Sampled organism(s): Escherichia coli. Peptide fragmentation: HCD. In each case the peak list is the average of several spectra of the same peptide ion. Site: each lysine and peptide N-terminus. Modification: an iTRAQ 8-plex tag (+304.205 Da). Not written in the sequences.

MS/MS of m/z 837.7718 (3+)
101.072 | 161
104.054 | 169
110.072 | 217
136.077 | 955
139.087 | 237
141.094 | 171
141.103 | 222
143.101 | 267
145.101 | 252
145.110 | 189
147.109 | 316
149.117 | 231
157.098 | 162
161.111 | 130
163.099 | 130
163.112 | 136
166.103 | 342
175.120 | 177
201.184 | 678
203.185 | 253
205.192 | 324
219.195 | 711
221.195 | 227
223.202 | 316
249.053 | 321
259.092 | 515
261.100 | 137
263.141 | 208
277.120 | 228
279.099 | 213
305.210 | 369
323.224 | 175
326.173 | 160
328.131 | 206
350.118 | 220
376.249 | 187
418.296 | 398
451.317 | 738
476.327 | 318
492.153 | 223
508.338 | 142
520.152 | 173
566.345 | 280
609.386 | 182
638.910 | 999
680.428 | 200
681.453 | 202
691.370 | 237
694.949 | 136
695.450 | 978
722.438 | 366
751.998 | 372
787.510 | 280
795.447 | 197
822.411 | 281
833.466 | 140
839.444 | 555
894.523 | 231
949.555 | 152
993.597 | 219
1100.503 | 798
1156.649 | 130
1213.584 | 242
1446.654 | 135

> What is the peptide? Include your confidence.
ANSGGMYDIYSVVQGVDK (prob. 0.99)

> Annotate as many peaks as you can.
immonium Y at 136.077, b8 at 1100.503, y1 at 451.317, cleaved tag at 305.210, y4 at 722.438, b6 at 822.411, y2 at 566.345, b9 at 1213.584, b5 at 691.370, b1 at 376.249, immonium M at 104.054, immonium Q at 101.072, y6 at 949.555, y5-NH3 at 833.466, b11-NH3 at 1446.654

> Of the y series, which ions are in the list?
y1, y2, y4 and y6.

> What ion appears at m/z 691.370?
m/z 691.370 is identified as b5, representing the first 5 residues (ANSGG), charge 1+.

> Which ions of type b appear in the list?
b1, b5, b6, b8 and b9.